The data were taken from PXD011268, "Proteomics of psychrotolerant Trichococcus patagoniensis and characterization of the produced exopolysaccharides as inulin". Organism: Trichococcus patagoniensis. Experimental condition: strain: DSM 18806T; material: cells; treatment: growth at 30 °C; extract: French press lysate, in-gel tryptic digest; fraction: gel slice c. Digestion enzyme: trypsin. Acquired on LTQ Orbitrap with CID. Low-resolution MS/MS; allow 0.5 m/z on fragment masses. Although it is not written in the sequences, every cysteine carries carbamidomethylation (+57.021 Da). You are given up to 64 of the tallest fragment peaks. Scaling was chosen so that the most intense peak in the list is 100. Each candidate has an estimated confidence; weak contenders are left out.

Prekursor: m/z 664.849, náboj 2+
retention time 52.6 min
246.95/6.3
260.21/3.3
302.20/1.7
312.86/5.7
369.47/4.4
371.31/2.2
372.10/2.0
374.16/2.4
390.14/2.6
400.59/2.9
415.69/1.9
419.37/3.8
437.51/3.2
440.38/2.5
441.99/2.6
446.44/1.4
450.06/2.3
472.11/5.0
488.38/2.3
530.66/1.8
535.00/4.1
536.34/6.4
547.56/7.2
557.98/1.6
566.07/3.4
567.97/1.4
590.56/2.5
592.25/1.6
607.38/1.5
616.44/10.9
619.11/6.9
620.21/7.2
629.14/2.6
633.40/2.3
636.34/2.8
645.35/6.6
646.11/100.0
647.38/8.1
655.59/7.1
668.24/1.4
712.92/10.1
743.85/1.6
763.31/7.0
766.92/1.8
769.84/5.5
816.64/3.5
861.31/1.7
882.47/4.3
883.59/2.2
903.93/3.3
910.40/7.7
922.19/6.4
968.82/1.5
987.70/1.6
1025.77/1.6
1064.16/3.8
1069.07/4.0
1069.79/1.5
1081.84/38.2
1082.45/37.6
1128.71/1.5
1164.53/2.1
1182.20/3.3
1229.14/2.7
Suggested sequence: VFGDFFGLGEIK, 99%
Modified residues: none | Chemical formula: C65H93N13O17 | Calculated monoisotopic mass: 1327.6812 Da | Explained intensity: 24% | Cleavages seen: 5 of 11 | Source protein: lipoate--protein ligase (C8U37_10170, A0A2T5IQX7) | Measured neutral mass: 1327.683 Da | Residues whose order the peaks leave open: V1-F2, G3-D4, G7-E10, I11-K12
Labelled peaks:
260.21: y2
616.44: y6
763.31: y7
910.40: y8
1082.45: y10
246.95: b2
566.07: b5
712.92: b6
922.19: b9-18
1164.53: b11-18